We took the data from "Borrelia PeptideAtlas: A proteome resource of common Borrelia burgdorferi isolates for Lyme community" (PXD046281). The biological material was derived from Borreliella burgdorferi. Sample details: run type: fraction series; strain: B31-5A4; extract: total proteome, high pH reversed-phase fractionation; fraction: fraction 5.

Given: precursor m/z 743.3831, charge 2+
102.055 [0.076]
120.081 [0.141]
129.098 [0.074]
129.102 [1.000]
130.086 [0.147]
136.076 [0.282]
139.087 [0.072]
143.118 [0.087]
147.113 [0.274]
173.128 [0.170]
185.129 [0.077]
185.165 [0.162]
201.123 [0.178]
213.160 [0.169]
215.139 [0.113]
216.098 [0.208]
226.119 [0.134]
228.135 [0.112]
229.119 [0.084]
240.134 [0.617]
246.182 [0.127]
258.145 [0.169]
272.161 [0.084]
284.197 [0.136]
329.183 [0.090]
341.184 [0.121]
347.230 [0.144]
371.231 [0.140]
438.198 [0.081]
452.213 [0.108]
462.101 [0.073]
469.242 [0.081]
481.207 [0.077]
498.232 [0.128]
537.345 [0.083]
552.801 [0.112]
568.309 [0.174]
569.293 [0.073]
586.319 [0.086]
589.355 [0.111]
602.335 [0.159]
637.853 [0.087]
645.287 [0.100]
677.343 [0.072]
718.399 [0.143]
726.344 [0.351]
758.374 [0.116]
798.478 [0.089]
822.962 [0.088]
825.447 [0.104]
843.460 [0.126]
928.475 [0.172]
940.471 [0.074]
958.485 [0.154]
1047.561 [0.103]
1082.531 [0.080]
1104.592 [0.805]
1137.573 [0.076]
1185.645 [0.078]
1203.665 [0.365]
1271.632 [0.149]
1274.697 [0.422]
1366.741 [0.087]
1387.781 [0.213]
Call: not identified
Precursor neutral mass: 1484.752 Da